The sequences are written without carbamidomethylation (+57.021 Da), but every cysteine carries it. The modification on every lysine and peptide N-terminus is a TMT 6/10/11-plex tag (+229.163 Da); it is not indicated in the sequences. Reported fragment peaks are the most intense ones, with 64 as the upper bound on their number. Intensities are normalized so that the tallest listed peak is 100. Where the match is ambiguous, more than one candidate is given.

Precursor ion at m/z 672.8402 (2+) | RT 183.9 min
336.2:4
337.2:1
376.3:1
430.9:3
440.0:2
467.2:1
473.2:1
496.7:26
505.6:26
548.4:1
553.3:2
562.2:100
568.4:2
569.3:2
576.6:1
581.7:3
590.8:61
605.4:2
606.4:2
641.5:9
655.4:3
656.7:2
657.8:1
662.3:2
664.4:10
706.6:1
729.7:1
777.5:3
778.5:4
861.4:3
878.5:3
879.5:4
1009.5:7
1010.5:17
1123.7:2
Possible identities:
* DPYTATMIGF [probable]
Mods: only the fixed ones
Elemental formula: C59[13C]4H94N11[15N]O18S
Monoisotopic mass: 1343.6634 Da
Share of listed intensity explained: 6%
Bonds covered: 3 of 9
Cleavage: one end was not made by the enzyme
Residues whose order the peaks leave open: D1-A5, I8-F10
Peak labels: b7 = 1009.5, y3 = 336.2, b5 = 777.5, b6 = 878.5, y5 = 568.4

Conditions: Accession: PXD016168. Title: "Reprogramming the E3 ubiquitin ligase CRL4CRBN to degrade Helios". Taxonomy: Homo sapiens. Recorded for this sample: run type: fraction series; strain: Jurkat; material: cells; health: T-cell acute lymphoblastic leukemia cell line; time: 4 hours; tmt channels: vehicle (DMSO) x3, ALV1 1 µM, ALV2 1 µM; fraction: 22. The protein sample was treated with trypsin for digestion. Peptides were fragmented with CID and the spectra were recorded on Orbitrap Fusion Lumos. The fragment scans are low resolution (about ±0.5 m/z).